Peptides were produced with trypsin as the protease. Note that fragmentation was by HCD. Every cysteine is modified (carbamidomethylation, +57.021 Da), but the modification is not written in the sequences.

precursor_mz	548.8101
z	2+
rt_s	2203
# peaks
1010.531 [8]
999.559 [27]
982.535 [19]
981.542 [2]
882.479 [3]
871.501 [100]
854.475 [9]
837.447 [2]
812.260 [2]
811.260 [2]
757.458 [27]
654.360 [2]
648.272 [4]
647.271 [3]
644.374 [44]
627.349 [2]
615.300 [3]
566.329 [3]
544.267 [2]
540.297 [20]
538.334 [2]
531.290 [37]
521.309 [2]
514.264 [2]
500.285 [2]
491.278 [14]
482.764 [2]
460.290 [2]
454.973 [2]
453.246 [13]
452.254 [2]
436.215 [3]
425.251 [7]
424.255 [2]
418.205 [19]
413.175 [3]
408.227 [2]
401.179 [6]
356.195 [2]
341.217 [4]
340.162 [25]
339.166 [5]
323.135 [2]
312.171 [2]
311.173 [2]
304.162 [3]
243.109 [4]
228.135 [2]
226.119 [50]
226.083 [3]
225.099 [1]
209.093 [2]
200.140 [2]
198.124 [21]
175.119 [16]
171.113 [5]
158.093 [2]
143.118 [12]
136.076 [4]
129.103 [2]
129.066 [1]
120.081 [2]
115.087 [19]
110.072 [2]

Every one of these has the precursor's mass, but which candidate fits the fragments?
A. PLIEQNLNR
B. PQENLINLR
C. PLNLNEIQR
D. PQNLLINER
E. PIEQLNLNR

D (PQNLLINER). The b and y ions that match come to 3 for A, 5 for B, 3 for C, 13 for D and 3 for E.

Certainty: 99%
Assignments:
158.093	y1-NH3+
175.119	y1+
198.124	a2+
200.140	NL-CO internal
209.093	b2-NH3+
226.119	b2+
228.135	NL internal
243.109	QN internal
304.162	y2+
323.135	b3-NH3+
340.162	b3+
341.217	NLL internal
356.195	QNL internal
401.179	y3-NH3+
418.205	y3+
425.251	a4+
436.215	b4-NH3+
453.246	b4+
491.278	y8-H2O++
500.285	y8++
514.264	y4-NH3+
531.290	y4+
538.334	a5+
540.297	parent-NH3++
566.329	b5+
627.349	y5-NH3+
644.374	y5+
757.458	y6+
854.475	y7-NH3+
871.501	y7+
981.542	y8-H2O+
982.535	y8-NH3+
999.559	y8+